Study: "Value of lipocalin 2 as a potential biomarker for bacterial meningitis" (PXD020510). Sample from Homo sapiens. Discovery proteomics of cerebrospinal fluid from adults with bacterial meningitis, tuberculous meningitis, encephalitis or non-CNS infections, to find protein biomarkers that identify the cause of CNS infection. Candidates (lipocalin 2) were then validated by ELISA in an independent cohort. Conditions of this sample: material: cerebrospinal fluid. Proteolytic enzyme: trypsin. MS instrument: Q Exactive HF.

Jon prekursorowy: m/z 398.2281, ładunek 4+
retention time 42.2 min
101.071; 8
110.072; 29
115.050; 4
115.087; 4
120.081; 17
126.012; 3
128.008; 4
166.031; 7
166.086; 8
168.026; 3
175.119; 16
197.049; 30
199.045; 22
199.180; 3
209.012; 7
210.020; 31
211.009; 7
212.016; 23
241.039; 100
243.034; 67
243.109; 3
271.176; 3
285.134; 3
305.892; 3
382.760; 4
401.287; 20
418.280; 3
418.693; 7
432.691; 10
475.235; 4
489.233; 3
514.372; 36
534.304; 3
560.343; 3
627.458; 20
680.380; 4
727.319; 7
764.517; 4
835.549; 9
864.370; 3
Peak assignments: Q immonium at 101.071 | H immonium at 110.072 | F immonium at 120.081 | y1 at 175.119 | internal GGQ at 243.109 | y2-NH3 at 271.176 | y6++ at 382.760 | y3 at 401.287 | y7++ at 418.280 | y4 at 514.372 | y9++ at 560.343 | y5 at 627.458 | y11-NH3++ at 680.380 | y6 at 764.517 | y7 at 835.549
Peptide: VGGQEHFAHLLILR, probability 99%
Monoisotopic mass: 1588.8838 Da
Cleavages seen: 7 of 13
Protein's organism: Homo sapiens
Precursor neutral mass: 1588.883 Da
Cleavage: one end was not made by the enzyme
Order not shown by the fragments: V1-E5, H6-F7